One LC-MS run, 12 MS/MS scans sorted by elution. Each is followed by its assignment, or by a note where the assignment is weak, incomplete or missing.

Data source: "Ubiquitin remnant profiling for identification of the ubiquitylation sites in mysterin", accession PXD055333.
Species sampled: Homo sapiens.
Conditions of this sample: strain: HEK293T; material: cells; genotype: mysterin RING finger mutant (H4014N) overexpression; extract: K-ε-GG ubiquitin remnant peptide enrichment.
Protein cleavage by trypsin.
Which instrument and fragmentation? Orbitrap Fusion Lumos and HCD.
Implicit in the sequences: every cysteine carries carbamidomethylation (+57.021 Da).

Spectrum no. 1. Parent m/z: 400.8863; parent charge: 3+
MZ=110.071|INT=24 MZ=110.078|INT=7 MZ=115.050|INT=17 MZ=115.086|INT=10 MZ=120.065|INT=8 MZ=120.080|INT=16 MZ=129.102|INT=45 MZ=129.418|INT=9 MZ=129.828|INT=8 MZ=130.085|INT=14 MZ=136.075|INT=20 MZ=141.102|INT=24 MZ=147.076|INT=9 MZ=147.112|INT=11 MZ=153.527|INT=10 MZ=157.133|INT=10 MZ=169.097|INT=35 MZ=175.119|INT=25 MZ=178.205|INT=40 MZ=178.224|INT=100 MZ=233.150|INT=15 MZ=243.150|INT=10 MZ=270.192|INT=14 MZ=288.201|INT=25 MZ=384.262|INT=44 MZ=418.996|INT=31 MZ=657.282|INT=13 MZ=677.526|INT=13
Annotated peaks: nothing assigned
Candidates, best first: unassigned

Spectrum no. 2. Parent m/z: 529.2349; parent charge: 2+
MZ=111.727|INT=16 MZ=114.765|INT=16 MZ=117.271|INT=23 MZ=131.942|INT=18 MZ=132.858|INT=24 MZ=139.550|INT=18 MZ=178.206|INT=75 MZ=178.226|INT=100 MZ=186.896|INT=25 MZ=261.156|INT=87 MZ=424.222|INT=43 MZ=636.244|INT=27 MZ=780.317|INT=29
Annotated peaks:
y2	261.156
y3	424.222
Candidates, best first:
1. EKSCEYNK: very low, 30%
2. something else: moderate, 70%

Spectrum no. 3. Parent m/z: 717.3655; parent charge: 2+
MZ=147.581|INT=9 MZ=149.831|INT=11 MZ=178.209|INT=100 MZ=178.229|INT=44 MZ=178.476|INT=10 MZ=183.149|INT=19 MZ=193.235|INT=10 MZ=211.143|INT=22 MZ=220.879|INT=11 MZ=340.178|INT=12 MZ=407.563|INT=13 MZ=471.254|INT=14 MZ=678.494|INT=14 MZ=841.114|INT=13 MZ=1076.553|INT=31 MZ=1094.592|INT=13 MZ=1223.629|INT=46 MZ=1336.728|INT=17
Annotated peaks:
b3	471.254
y12	1076.553
Candidates, best first:
1. K(+114.04)DLGASEAIGSGSK: low, 60%
2. something else: low, 40%

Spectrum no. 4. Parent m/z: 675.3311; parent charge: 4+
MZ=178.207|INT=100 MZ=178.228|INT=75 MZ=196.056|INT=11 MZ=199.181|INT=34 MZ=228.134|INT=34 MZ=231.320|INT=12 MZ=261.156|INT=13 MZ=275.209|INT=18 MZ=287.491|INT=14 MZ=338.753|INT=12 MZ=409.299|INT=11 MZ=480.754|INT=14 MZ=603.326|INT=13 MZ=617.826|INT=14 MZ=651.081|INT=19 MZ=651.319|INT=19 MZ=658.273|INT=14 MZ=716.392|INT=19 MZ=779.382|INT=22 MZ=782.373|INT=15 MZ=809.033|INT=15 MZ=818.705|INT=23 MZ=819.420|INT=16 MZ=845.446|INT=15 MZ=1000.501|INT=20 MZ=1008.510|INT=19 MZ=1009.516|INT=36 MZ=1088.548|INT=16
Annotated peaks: nothing assigned
Candidates, best first: unassigned

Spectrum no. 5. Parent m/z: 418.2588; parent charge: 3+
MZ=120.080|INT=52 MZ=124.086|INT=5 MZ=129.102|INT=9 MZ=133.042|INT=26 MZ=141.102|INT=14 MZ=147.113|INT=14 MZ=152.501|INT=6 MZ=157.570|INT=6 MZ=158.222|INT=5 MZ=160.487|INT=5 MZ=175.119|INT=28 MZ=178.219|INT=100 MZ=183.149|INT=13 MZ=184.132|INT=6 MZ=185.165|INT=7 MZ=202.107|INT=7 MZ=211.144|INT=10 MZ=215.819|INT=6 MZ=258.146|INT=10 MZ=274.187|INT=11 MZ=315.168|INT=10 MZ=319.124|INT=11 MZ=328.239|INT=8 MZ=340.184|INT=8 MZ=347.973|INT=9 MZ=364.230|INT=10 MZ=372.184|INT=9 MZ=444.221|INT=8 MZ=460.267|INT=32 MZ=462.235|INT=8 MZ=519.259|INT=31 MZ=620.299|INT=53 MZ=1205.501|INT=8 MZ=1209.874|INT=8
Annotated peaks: nothing assigned
Candidates, best first: no reliable match

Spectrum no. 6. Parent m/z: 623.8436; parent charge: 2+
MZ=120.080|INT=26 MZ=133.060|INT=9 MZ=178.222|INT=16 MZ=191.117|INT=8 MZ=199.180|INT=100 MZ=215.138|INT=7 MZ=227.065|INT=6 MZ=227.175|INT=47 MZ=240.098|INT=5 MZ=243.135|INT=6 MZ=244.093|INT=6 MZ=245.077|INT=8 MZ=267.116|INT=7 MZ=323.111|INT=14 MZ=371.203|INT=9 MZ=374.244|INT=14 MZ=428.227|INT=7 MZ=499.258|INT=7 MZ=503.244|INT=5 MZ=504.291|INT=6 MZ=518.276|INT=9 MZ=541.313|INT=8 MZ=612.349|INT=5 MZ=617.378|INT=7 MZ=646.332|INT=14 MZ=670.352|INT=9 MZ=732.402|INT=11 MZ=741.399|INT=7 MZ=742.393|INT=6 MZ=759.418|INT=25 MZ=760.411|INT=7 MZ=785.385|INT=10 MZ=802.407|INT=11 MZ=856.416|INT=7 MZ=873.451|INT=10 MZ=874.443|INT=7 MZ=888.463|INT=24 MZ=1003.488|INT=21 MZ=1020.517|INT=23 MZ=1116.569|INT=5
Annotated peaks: nothing assigned
Candidates, best first: unknown

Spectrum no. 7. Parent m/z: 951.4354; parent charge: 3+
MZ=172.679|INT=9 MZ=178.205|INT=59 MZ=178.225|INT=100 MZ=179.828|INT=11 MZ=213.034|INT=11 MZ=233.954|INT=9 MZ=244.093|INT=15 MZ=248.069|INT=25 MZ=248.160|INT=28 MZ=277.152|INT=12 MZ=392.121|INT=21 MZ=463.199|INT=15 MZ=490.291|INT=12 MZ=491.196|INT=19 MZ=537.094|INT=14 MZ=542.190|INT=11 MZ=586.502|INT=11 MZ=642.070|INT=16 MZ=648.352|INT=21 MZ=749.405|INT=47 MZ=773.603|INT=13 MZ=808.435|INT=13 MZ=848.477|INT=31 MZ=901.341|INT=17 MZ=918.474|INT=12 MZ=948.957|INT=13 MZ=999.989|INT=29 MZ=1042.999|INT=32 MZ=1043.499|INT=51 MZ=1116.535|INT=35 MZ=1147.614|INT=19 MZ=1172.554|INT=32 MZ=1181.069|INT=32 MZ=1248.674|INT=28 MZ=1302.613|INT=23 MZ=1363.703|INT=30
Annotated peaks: nothing assigned
Candidates, best first: unassigned

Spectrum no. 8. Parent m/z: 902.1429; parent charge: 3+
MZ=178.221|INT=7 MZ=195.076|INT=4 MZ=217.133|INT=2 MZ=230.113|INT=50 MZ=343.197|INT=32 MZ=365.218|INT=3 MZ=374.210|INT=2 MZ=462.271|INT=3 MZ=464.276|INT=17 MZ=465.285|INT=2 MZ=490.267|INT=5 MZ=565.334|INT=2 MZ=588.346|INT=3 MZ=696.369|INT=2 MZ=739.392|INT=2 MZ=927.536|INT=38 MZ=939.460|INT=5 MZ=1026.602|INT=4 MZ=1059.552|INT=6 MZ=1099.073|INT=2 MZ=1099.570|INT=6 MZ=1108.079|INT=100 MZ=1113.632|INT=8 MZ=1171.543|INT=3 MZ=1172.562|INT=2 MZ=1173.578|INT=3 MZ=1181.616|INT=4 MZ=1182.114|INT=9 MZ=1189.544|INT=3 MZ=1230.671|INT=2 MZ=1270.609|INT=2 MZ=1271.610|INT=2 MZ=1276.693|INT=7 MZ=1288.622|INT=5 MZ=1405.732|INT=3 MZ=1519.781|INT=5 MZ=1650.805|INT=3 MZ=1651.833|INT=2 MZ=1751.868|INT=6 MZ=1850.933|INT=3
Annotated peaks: nothing assigned
Candidates, best first: no peptide assigned

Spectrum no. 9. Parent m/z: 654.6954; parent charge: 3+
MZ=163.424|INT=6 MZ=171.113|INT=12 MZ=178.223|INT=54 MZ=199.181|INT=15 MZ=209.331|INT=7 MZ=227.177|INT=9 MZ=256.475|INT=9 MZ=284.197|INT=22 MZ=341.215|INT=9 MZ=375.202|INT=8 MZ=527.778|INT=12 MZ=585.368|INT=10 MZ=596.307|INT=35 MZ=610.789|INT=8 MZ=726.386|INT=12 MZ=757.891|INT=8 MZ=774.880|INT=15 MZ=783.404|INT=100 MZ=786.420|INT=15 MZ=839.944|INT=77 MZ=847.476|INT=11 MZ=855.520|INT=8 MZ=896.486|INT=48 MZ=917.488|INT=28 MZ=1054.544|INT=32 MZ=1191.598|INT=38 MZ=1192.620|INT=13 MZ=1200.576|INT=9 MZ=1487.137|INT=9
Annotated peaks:
b2	171.113
b3	284.197
b4	341.215
y16^2	839.944
y8-18	855.520
y17^2	896.486
Candidates, best first:
1. GILGSFPTAMNLSLEGKVK: low, 60%
2. something else: low, 40%

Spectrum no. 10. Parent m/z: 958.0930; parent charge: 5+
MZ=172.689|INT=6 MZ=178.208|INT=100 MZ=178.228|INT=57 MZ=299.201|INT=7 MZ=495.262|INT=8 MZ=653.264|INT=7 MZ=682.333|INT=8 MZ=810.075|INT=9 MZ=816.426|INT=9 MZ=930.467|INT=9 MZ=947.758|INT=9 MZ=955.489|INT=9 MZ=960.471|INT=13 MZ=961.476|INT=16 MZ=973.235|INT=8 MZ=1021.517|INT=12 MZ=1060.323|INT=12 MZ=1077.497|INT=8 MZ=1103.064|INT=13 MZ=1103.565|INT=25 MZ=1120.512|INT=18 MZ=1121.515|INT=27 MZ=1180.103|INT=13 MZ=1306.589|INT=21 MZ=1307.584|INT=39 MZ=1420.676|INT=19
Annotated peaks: nothing assigned
Candidates, best first: no peptide assigned

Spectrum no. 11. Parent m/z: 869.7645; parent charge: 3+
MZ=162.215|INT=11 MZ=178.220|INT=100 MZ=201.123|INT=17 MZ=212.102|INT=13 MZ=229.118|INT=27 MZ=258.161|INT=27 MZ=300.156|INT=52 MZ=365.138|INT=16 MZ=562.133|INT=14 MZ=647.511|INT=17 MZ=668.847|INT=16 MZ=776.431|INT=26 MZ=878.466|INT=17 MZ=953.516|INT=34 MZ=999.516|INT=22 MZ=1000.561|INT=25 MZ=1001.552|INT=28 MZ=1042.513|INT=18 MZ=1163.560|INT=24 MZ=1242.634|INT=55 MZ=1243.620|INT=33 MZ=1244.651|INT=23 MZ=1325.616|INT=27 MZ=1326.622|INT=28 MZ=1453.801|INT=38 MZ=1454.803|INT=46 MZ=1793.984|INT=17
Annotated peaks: nothing assigned
Candidates, best first: none found

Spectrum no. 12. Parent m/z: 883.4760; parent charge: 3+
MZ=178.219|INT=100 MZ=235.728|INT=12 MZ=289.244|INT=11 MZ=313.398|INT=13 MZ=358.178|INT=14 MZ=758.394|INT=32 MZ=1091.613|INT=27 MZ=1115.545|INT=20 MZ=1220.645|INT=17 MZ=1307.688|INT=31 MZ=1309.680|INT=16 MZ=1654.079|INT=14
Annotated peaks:
internal-PLM(+15.99)	358.178
b6	758.394
y8	1091.613
b9	1115.545
y9	1220.645
y10	1307.688
Candidates, best first:
1. RVMEELPLM(+15.99)LLSEFSLVDK(+114.04)LR: high, 85%
2. RVM(+15.99)EELPLMLLSEFSLVDK(+114.04)LR: very low, 5%
Too few site-determining ions to place the modification firmly.